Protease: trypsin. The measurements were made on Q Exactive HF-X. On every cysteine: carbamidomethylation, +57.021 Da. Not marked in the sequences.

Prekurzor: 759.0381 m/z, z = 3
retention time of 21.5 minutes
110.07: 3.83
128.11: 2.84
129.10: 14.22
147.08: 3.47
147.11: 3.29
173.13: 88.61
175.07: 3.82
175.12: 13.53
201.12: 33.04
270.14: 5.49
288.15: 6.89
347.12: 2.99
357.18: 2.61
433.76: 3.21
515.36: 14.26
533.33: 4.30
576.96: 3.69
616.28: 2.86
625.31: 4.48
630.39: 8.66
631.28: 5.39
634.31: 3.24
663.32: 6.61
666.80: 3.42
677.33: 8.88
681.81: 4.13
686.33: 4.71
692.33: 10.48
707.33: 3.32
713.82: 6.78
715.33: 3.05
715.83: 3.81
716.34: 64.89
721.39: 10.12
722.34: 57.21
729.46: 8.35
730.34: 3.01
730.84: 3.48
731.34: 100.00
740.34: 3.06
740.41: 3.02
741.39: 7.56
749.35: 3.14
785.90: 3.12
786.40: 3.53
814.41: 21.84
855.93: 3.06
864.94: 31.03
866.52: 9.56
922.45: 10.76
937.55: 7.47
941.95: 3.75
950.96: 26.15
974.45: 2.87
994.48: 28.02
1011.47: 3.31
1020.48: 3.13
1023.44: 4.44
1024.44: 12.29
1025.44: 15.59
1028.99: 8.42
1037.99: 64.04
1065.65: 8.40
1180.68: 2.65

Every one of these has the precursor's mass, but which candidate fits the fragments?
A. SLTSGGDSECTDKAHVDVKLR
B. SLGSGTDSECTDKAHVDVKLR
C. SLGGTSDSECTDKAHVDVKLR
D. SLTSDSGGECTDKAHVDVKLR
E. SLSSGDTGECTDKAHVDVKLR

Answer E: SLSSGDTGECTDKAHVDVKLR. b and y ions matched: 14 for A, 14 for B, 14 for C, 15 for D and 20 for E.

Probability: 99%
Matched peaks:
110.07 → imm. H
147.08 → int SS-CO
173.13 → a2
175.07 → int SS
175.12 → y1
201.12 → b2
270.14 → b3-H2O
288.15 → b3
347.12 → int SSGD
357.18 → b4-H2O
433.76 → y7++
515.36 → y4
533.33 → y9++
630.39 → y5
663.32 → y18+++
692.33 → y19+++
721.39 → y12++
729.46 → y6
785.90 → y13++
786.40 → y13++ 13C
814.41 → y14++
855.93 → y15-H2O++
864.94 → y15++
866.52 → y7
922.45 → y16++
937.55 → y8
941.95 → y17-H2O++
950.96 → y17++
994.48 → y18++
1028.99 → y19-H2O++
1037.99 → y19++
1065.65 → y9
1180.68 → y10